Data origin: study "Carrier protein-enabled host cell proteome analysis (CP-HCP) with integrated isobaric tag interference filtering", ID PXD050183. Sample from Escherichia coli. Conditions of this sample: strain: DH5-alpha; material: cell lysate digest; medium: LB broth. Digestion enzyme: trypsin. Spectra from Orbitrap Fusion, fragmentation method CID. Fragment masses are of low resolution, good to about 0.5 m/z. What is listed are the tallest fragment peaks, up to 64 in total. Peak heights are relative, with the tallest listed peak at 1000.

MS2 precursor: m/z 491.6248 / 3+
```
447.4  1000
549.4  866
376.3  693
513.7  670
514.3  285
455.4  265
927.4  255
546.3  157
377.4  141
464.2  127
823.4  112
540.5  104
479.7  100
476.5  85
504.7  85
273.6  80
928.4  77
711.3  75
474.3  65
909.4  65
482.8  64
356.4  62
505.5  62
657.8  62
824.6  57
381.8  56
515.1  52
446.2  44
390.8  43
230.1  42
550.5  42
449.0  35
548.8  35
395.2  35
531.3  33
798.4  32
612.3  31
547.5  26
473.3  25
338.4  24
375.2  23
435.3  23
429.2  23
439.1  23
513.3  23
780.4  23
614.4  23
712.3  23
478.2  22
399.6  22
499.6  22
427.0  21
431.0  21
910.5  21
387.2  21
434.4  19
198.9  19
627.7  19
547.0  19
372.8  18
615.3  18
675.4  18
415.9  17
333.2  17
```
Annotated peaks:
mz,ion
376.3,y1 +K(+229.16)
447.4,y2 +A
546.3,y3 +V
273.6,y3²⁺
675.4,y4 +E
531.3,y8²⁺
612.3,b6
711.3,b7 +V
798.4,b8 +S
927.4,b9 +E
464.2,b9²⁺
513.7,b10²⁺ +V
549.4,b11²⁺ +A
395.2,b4-NH3
780.4,b8-H2O
909.4,b9-H2O
455.4,b9-H2O²⁺
504.7,b10-H2O²⁺
540.5,b11-H2O²⁺
377.4,y1 M+1
712.3,b7 M+1
910.5,b9-H2O M+1
928.4,b9 M+1
First choice: QAIVAEVSEVAK(+229.16)
Chance of being right: 99%
Could also be: -
Modifications: a TMT 6/10/11-plex tag on K12; Chemical formula: C62[13C]4H114N15[15N]O21; Calculated monoisotopic mass: 1471.8449 Da; Intensity explained: 73%; Backbone bonds with an ion: 7 of 11; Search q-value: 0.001; Protein: Large ribosomal subunit protein uL10 (rplJ, P0A7J5); Position in protein: 9-20; Order taken from the database: Q1-V4, A5-E6